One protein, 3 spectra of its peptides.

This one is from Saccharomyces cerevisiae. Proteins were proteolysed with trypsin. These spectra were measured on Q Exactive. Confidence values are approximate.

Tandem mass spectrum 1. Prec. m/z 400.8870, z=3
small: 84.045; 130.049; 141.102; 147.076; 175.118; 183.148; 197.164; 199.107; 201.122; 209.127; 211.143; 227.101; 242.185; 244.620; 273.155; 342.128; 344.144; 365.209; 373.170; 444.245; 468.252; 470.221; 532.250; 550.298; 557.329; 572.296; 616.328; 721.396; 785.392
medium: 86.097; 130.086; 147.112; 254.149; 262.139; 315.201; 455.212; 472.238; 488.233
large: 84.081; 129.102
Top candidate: KVEDIKPEDK - 99%
Assigned peaks:
* 84.05 = imm(E-H2O)
* 84.08 = imm(K-NH3)
* 86.10 = imm(L/I)
* 129.10 = y1-H2O
* 130.09 = y1-NH3
* 147.11 = y1
* 211.14 = b2-NH3
* 244.62 = y4(2+)
* 262.14 = y2
* 342.13 = PED internal
* 344.14 = VED internal
* 365.21 = y6(2+)
* 373.17 = y3-H2O
* 444.25 = a4
* 455.21 = b4-NH3
* 470.22 = y4-H2O
* 472.24 = b4
* 488.23 = y4
* 616.33 = y5

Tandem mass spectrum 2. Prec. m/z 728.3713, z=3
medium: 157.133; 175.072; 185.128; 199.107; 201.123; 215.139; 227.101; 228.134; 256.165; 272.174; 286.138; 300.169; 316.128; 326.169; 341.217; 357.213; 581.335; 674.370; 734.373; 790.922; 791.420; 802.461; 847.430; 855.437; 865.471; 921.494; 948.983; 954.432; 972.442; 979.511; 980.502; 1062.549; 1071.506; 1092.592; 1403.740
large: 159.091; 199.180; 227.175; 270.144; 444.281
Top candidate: SSLWEINNFINHFHPTVK - 99%
Assigned peaks:
* 159.09 = imm(W)
* 175.07 = b2
* 270.14 = b3-H2O
* 444.28 = y4
* 581.34 = y5
* 734.37 = y12(2+)
* 790.92 = y13(2+)
* 791.42 = y13(2+) M+1
* 855.44 = y14(2+)
* 865.47 = y7
* 979.51 = y8
* 1092.59 = y9

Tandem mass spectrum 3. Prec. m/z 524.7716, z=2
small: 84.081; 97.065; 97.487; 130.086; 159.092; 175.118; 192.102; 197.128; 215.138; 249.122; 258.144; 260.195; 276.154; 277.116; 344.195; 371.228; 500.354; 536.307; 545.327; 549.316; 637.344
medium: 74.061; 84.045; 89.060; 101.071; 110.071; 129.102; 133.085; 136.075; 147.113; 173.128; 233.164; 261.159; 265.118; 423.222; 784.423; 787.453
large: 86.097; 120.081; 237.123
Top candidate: TYFTLFEK - 99%
Assigned peaks:
* 74.06 = a1
* 84.05 = imm(E-H2O)
* 84.08 = imm(K-NH3)
* 86.10 = imm(L/I)
* 120.08 = imm(F)
* 129.10 = y1-H2O
* 130.09 = y1-NH3
* 136.08 = imm(Y)
* 147.11 = y1
* 197.13 = TL-H2O internal
* 215.14 = TL internal
* 233.16 = LF-CO internal
* 237.12 = a2
* 249.12 = FT internal
* 258.14 = y2-H2O
* 261.16 = LF internal
* 265.12 = b2
* 276.15 = y2
* 277.12 = FE internal
* 423.22 = y3
* 536.31 = y4
* 784.42 = y6

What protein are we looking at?
Ribosome biogenesis protein MAK21 (MAK21, Q12176).

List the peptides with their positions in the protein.
TYFTLFEK (493-500), SSLWEINNFINHFHPTVK (741-758), KVEDIKPEDK (842-851).

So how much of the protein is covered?
The sequence coverage is 36 of 1025 residues, equal to 4%.